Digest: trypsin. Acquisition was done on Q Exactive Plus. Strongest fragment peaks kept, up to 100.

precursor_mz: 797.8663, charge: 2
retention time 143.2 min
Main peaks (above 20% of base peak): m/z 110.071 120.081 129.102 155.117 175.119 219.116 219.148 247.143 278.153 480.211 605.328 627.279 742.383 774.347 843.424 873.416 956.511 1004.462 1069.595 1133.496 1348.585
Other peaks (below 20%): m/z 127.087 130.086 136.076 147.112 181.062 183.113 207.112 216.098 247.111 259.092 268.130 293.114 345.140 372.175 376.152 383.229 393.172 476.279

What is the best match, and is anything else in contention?
VFSQEMVFFSDMK (confident, 99%)

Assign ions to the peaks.
147.112 y1
278.153 y2
480.211 y4
627.279 y5
774.347 y6
873.416 y7
1004.462 y8
1133.496 y9
1348.585 y11
247.143 b2
129.102 y1-H2O
130.086 y1-NH3
376.152 y3-NH3
219.148 a2
216.098 internal SQ
345.140 internal SQE
120.081 immonium F